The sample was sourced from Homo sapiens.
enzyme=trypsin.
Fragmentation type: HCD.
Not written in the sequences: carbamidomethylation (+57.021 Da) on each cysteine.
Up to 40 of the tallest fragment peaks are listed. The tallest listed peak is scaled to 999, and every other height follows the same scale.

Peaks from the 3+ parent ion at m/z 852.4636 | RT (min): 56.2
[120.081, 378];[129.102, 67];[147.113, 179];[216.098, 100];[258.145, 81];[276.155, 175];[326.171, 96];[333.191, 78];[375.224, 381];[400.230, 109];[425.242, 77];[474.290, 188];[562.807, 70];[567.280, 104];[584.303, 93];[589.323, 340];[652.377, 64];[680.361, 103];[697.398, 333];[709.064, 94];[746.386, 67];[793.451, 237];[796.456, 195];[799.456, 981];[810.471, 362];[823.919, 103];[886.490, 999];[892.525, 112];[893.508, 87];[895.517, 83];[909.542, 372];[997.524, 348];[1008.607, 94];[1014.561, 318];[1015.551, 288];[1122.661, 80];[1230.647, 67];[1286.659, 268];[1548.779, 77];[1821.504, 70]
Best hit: LGANEVLLVVGGFGSQQSPIDVVEK
How sure: 99%
Formula: C114H187N29O37; Monoisotopic mass: 2554.3643 Da; Mass error: +1.8 ppm; Bond coverage: 15 of 24; Taxon: Homo sapiens; Neutral mass: 2554.369 Da; Stretches of unproven order: L1-V6, G14-Q16, P19-I20
Fragment ions: 120.081 imm(F); 129.102 y1-18; 147.113 y1; 216.098 internal-SQ; 258.145 y2-18; 276.155 y2; 326.171 internal-PID; 375.224 y3; 400.230 y7^2; 425.242 internal-PIDV; 474.290 y4; 562.807 y10-18^2; 567.280 b6-17; 584.303 b6; 589.323 y5; 680.361 b7-17; 697.398 b7; 793.451 b8-17; 799.456 y7; 810.471 b8; 823.919 y16^2; 886.490 y8; 892.525 b9-17; 909.542 b9; 997.524 y9-17; 1008.607 b10; 1014.561 y9; 1122.661 b12; 1286.659 y12